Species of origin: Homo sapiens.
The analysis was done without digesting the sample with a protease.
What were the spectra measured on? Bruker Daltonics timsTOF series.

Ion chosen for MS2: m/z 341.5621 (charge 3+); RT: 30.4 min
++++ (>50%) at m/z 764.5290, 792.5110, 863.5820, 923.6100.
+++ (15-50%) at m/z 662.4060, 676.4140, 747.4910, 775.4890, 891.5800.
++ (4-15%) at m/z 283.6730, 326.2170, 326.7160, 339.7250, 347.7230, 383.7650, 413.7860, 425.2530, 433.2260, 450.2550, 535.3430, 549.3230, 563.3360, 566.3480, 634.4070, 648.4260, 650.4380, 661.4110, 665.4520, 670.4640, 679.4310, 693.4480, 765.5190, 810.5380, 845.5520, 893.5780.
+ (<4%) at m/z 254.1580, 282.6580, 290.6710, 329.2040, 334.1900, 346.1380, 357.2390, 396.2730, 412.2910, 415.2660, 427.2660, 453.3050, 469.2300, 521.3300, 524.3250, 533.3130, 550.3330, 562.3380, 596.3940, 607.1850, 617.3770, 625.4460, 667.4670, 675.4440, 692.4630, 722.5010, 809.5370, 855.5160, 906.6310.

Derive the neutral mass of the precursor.
1021.664 Da = 3 × (m/z − 1.00728).

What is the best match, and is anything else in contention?
* VPRGRLLVL: 0.99

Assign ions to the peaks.
283.6730 b5++ | 413.7860 y7++ | 549.3230 b5-NH3 | 550.3330 b5-NH3 13C | 566.3480 b5 | 661.4110 b6-H2O | 662.4060 b6-NH3 | 670.4640 y6 | 679.4310 b6 | 693.4480 int(PRGRLL) | 764.5290 a7 | 775.4890 b7-NH3 | 792.5110 b7 | 809.5370 y7-NH3 | 863.5820 a8 | 891.5800 b8 | 923.6100 y8

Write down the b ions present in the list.
b5, b6, b7 and b8.

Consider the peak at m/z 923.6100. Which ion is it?
m/z 923.6100 is identified as y8, representing the last 8 residues (PRGRLLVL), charge 1+.

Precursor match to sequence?
The computed m/z is 341.5660; the error is therefore -11.3 ppm.